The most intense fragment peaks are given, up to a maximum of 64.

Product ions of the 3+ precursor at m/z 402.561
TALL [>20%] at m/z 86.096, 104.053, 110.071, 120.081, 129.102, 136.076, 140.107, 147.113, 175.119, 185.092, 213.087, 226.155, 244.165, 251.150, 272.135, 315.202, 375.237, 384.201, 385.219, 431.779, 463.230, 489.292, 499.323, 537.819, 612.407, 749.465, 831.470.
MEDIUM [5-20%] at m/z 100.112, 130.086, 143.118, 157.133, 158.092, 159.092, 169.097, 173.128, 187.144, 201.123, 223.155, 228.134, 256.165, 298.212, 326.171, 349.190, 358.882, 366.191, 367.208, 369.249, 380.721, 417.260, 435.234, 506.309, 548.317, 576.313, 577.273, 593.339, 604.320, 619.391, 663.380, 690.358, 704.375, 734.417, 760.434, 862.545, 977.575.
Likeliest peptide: MPDLHLK(prop)APK (90%)
Mods: propionylation on K7
Calculated monoisotopic mass: 1204.6638 Da
Intensity explained: 62%
Bond coverage: 9 of 9
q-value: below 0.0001
Source protein: Neuroblast differentiation-associated protein AHNAK (AHNAK, Q09666)
Precursor neutral mass: 1204.661 Da
Explained peaks: 147.113 [y1 +K], 244.165 [y2 +P], 315.202 [y3 +A], 499.323 [y4 +K(prop)], 612.407 [y5 +L], 749.465 [y6 +H], 375.237 [y6++], 862.545 [y7 +L], 431.779 [y7++], 977.575 [y8 +D], 489.292 [y8++], 537.819 [y9++ +P], 358.882 [y9+++], 129.102 [y1-H2O], 130.086 [y1-NH3], 226.155 [y2-H2O], 169.097 [internal AP], 185.092 [internal PD-CO], 213.087 [internal PD], 223.155 [internal LH-CO], 251.150 [internal LH], 256.165 [internal K(prop)A], 298.212 [internal LK(prop)], 326.171 [internal PDL], 369.249 [internal LK(prop)A], 463.230 [internal PDLH], 506.309 [internal HLK(prop)A], 576.313 [internal PDLHL], 760.434 [internal PDLHLK(prop)], 86.096 [imm L/I], 104.053 [imm M], 110.071 [imm H]

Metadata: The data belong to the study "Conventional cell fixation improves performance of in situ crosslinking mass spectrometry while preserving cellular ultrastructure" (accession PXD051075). Organisms in this study: Escherichia coli and Homo sapiens. The sample: strain: A549; material: cells; treatment: 4% formaldehyde fixation; dose: 1 mM labeling reagent; time: 30 min labeling; medium: Ham's F-12K with 10% FBS. Cleaved with trypsin. Instrument used: Orbitrap Eclipse. Fragmentation used: HCD.